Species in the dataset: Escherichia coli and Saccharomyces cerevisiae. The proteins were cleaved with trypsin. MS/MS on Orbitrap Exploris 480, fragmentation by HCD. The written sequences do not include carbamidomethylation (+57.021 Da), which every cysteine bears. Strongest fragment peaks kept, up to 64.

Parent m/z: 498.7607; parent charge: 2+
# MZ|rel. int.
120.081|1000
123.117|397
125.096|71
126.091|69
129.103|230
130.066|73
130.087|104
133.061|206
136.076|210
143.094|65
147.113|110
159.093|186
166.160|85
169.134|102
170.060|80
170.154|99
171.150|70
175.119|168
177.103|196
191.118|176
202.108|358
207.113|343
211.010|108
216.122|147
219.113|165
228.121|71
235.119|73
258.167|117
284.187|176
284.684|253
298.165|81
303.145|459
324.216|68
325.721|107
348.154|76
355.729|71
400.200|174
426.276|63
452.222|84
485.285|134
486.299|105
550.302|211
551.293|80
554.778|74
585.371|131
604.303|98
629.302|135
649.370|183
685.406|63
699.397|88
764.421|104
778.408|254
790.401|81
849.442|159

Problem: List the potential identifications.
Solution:
1. FAEVVFER [99%]

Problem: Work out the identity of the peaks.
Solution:
120.081 Imm-F
175.119 y1
191.118 a2
219.113 b2
348.154 b3
550.302 y4
649.370 y5
778.408 y6
849.442 y7

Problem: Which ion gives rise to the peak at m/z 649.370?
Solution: m/z 649.370 is y5: the last 5 residues (VVFER), charge 1+.

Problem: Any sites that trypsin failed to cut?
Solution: The peptide contains none.

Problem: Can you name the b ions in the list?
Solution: b2 and b3.